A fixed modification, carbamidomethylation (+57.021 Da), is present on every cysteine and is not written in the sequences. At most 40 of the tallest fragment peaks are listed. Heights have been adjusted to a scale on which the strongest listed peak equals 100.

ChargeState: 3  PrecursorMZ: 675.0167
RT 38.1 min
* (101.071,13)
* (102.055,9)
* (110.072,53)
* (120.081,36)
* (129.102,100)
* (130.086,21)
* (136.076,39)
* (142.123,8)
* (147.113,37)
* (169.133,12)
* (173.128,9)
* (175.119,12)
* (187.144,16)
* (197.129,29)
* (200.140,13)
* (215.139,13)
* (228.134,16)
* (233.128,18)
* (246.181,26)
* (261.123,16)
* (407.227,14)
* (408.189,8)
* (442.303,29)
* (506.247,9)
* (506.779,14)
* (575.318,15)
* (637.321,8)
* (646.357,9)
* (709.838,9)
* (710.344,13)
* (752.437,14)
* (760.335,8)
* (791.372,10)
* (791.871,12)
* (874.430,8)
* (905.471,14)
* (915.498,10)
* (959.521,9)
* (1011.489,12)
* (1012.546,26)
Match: LTAKEAMEHPYFYPVVK (confident, 99%)
Modifications: none | Calculated monoisotopic mass: 2022.0285 Da | Mass error: -0.1 ppm | Explained intensity: 83% | Backbone bonds with an ion: 11 of 16 | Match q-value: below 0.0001 | Neutral mass: 2022.028 Da
Fragment ions: 102.06 is imm E, 110.07 is imm H, 120.08 is imm F, 129.10 is y(1)-H2O, 130.09 is y(1)-NH3, 136.08 is imm Y, 147.11 is y(1), 173.13 is y(3)++, 187.14 is a(2), 197.13 is b(2)-H2O, 200.14 is int AK, 215.14 is b(2), 233.13 is int PY-CO, 246.18 is y(2), 261.12 is int PY, 408.19 is int PYF, 442.30 is y(4), 506.25 is b(9)++, 506.78 is y(8)++, 637.32 is y(16)+++, 709.84 is b(12)++, 710.34 is b(12)++ isotope, 752.44 is y(6), 791.37 is b(13)++, 791.87 is b(13)++ isotope, 874.43 is b(8), 915.50 is y(7), 1011.49 is b(9), 1012.55 is y(8)

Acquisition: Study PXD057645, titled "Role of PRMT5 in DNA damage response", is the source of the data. Species sampled: Homo sapiens. Digestion of the proteins employed trypsin. Instrument used: Orbitrap Exploris 240. Fragmentation used: HCD.